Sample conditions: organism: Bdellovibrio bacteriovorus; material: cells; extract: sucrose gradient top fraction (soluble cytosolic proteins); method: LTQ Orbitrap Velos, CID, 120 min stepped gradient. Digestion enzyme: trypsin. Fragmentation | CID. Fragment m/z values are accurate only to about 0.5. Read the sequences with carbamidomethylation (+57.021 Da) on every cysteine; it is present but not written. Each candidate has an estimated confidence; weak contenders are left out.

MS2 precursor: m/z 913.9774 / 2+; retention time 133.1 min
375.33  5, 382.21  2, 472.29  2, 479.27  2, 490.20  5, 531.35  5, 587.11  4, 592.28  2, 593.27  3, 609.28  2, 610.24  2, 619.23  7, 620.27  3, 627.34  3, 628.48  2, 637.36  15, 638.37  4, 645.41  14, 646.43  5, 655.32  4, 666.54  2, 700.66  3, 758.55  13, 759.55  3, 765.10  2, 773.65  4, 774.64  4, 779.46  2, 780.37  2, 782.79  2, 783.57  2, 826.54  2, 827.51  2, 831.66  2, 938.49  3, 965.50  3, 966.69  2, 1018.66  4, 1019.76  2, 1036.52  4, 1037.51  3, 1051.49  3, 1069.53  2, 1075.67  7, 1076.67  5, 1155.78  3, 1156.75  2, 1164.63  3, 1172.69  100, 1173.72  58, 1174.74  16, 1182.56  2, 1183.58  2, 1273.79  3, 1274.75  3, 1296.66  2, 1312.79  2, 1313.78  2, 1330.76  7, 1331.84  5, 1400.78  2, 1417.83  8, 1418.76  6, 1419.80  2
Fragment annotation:
y3: 375.33
y5: 531.35
y6: 645.41
y7: 758.55
y9: 1018.66
y10: 1075.67
y11: 1172.69
y12: 1273.79
y13: 1330.76
y14: 1417.83
b6: 655.32
b10: 1069.53
b12: 1296.66
y11-17: 1155.78
y13-18: 1312.79
b4-18: 479.27
b9-18: 938.49
b10-18: 1051.49
b11-18: 1164.63
a3: 382.21
b6-18 or y12^2: 637.36
y6 iso1: 646.43
y7 iso1: 759.55
y9 iso1: 1019.76
y10 iso1: 1076.67
y11-17 iso1: 1156.75
y11 iso1: 1173.72
y12 iso1: 1274.75
y13 iso1: 1331.84
y14 iso1: 1418.76
Ranking:
- FN(deam)FSGTPGFLINGVSLR, probability 0.90
Elemental formula: C85H127N21O24
Theoretical neutral mass: 1825.9363 Da
Precursor error: +2.2 ppm
Explained intensity: 73%
Bonds covered: 10 of 16
Precursor neutral mass: 1825.940 Da
Order not fixed by the main ion series: F1-F3, F9-L10, G13-V14, S15-R17